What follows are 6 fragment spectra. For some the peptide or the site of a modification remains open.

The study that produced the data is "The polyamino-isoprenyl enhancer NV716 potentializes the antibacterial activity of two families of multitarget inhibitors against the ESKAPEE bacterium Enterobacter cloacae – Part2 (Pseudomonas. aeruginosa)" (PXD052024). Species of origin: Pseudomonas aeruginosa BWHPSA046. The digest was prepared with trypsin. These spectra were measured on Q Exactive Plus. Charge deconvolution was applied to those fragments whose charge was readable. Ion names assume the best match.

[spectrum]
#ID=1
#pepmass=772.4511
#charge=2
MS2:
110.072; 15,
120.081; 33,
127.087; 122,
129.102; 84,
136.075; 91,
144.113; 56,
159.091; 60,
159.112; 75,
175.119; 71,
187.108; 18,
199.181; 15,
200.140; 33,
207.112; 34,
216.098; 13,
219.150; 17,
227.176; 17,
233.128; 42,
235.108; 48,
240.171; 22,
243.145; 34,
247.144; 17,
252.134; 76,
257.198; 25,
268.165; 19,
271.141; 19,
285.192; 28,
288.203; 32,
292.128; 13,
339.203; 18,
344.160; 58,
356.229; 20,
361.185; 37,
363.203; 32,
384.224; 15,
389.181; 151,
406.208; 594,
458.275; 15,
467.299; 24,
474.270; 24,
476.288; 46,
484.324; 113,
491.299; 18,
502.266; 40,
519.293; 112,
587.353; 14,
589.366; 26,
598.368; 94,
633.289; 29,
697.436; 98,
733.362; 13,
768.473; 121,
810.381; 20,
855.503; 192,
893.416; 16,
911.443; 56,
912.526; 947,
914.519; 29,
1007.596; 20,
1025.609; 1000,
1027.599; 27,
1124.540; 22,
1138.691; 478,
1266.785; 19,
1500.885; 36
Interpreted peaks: 175.119 (y1 +R); 288.203 (y2 +L); 484.324 (y4 +PV); 598.368 (y5 +N); 697.436 (y6 +V); 768.473 (y7 +A); 855.503 (y8 +S); 912.526 (y9 +G); 1025.609 (y10 +L); 1138.691 (y11 +I); 235.108 (b2 +YA); 406.208 (b3 +K(carb)); 519.293 (b4 +I); 467.299 (y4-17); 1007.596 (y10-18); 389.181 (b3-17); 502.266 (b4-17); 207.112 (a2); 491.299 (a4); 199.181 (internal IL-28); 216.098 (internal GSA); 227.176 (internal IL); 243.145 (internal AK(carb)); 257.198 (internal K(carb)I-28); 285.192 (internal K(carb)I); 356.229 (internal AK(carb)I); 136.075 (Y immonium)
Leading candidate: YAK(carb)ILGSAVNPVLR
Certainty: probable
Also possible: none
Modifications: carbamylation on K3
Residues the ladder does not order: Y1-A2, P11-V12

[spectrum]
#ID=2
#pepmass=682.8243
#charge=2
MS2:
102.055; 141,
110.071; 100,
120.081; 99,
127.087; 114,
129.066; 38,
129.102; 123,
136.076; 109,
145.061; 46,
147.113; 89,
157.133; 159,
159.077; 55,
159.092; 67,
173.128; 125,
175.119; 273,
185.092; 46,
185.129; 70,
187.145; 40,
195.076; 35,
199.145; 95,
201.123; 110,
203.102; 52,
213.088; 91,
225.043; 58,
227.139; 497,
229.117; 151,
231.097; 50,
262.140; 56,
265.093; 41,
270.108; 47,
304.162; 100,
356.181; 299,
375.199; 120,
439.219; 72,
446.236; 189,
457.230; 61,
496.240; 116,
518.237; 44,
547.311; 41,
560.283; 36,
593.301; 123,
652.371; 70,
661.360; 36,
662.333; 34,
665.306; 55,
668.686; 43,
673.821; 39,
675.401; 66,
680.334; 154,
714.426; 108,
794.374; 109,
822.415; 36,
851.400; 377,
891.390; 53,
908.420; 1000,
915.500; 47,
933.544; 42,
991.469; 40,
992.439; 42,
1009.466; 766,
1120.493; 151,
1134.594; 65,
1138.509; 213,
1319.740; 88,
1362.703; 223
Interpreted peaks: 175.119 (y1 +R); 304.162 (y2 +E); 375.199 (y3 +A); 446.236 (y4 +A); 593.301 (y5 +F); 680.334 (y6 +S); 794.374 (y7 +N); 851.400 (y8 +G); 908.420 (y9 +G); 1009.466 (y10 +T); 1138.509 (y11 +E); 227.139 (b2 +(fo)-VV); 356.181 (b3 +E); 457.230 (b4 +T); 662.333 (y6-18); 891.390 (y9-17); 991.469 (y10-18); 992.439 (y10-17); 1120.493 (y11-18); 439.219 (b4-18); 496.240 (b5-18); 199.145 (a2); 673.821 (p-18^2+); 159.077 (internal TG); 201.123 (internal VE-28); 203.102 (internal ET-28); 213.088 (internal ET-18); 229.117 (internal VE); 231.097 (internal ET); 102.055 (E immonium); 120.081 (F immonium)
Leading candidate: (fo)-VVETGGNSFAAER
Certainty: probable
Also possible: none
Modifications: formylation on the N-terminus
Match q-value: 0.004
Taxon: Pseudomonas aeruginosa
Residues the ladder does not order: V1-V2

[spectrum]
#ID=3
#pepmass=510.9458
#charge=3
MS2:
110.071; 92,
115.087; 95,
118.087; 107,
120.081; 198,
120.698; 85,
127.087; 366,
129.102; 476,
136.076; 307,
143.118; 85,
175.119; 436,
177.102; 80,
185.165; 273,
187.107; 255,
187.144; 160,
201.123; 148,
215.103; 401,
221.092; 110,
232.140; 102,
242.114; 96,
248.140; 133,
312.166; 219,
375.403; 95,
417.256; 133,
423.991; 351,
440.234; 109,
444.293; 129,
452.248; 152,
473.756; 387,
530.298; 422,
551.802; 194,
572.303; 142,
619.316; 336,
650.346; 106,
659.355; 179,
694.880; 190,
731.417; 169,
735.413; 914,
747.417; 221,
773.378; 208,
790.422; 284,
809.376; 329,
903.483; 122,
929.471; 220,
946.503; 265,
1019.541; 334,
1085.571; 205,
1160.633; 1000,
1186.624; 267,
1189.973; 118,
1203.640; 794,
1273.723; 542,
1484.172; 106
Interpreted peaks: 175.119 (y1 +R); 417.256 (y3 +NK); 619.316 (y5 +SD); 790.422 (y6 +K(carb)); 946.503 (y8 +GV); 473.756 (y8^2+); 551.802 (y10^2+ +GV); 1203.640 (y11 +T); 215.103 (b2 +VD); 773.378 (y6-17); 929.471 (y8-17); 1085.571 (y10-17); 1186.624 (y11-17); 650.346 (y12-17^2+); 187.107 (a2)
Leading candidate: VDITGVGVK(carb)SDNKR
Certainty: probable
Also possible: none
Modifications: carbamylation on K9
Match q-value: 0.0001
Residues the ladder does not order: V1-D2, G5-V6, G7-V8, S10-D11, N12-K13

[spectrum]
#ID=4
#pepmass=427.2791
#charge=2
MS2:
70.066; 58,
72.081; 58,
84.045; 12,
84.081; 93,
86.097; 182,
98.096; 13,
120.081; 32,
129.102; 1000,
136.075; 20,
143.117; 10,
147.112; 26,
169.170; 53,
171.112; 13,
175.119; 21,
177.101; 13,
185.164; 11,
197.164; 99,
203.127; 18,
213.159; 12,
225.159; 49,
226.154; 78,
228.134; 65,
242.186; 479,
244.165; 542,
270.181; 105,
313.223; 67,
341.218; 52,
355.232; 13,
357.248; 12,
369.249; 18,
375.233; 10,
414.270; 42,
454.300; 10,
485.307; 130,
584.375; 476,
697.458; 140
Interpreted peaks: 147.112 (y1 +K); 244.165 (y2 +P); 357.248 (y3 +L); 414.270 (y4 +G); 485.307 (y5 +A); 584.375 (y6 +V); 697.458 (y7 +I); 270.181 (b2 +(cam)-VI); 369.249 (b3 +V); 226.154 (y2-18); 129.102 (a1); 242.186 (a2); 143.117 (internal VA-28); 171.112 (internal VA); 185.164 (internal IV-28); 213.159 (internal IV); 228.134 (internal VAG); 341.218 (internal IVAG); 70.066 (P immonium); 72.081 (V immonium); 84.081 (K-17 immonium); 86.097 (L/I immonium)
Leading candidate: (cam)-VIVAGLPK
Certainty: probable
Also possible: none
Modifications: carbamidomethylation on the N-terminus
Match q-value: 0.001
Taxon: Pseudomonas aeruginosa
Residues the ladder does not order: none

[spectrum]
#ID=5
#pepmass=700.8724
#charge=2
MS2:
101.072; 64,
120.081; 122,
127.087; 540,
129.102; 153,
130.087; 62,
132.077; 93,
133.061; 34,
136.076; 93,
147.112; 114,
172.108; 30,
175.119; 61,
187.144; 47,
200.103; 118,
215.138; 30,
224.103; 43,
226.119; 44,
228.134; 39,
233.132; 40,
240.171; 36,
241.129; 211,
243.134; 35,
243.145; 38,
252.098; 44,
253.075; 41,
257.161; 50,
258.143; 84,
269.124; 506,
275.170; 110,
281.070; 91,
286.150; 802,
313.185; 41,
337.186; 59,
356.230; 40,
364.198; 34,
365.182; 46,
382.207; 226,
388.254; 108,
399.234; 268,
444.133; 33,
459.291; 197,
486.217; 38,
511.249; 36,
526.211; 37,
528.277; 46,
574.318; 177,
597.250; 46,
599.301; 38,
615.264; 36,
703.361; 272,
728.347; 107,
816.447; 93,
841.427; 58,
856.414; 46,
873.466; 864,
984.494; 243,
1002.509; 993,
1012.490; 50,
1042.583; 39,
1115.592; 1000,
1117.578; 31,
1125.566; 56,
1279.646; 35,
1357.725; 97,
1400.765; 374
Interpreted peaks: 147.112 (y1 +K); 275.170 (y2 +Q); 388.254 (y3 +L); 459.291 (y4 +A); 574.318 (y5 +D); 703.361 (y6 +E); 816.447 (y7 +L); 873.466 (y8 +G); 1002.509 (y9 +E); 1115.592 (y10 +L); 286.150 (b2 +NK(carb)); 399.234 (b3 +L); 528.277 (b4 +E); 129.102 (y1-18); 130.087 (y1-17); 257.161 (y2-18); 258.143 (y2-17); 984.494 (y9-18); 269.124 (b2-17); 382.207 (b3-17); 511.249 (b4-17); 215.138 (internal LE-28); 243.134 (internal LE); 313.185 (internal ALQ); 101.072 (Q immonium)
Leading candidate: NK(carb)LEGLEDALQK
Certainty: probable
Also possible: none
Modifications: carbamylation on K2
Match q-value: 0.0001
Residues the ladder does not order: N1-K2

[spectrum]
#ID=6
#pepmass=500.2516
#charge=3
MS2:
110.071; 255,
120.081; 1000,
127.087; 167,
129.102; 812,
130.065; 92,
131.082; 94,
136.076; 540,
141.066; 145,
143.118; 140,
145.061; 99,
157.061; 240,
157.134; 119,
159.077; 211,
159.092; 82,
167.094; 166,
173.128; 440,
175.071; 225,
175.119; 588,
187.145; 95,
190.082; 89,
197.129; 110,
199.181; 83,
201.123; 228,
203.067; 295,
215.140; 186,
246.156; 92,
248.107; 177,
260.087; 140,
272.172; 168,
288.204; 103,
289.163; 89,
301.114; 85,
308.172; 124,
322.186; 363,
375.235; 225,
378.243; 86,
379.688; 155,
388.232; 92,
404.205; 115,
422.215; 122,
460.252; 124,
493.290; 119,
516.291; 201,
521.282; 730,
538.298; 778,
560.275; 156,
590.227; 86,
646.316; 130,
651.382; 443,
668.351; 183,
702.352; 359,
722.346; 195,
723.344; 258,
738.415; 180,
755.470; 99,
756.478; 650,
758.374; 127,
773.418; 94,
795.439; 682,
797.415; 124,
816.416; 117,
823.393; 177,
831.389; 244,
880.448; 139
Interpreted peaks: 175.119 (y1 +R); 289.163 (y2 +N); 388.232 (y3 +V); 516.291 (y4 +Q); 702.352 (y6 +GE); 831.389 (y7 +E); 308.172 (b2 +H(cam)L); 422.215 (b3 +N); 521.282 (b4 +V); 668.351 (b5 +F); 404.205 (b3-18); 167.094 (a1); 493.290 (a4); 110.071 (H immonium); 120.081 (F immonium)
Leading candidate: H(cam)LNVFEGEQVNR
Certainty: uncertain
Also possible: (cam)-HLNVFEGEQVNR (outside chance)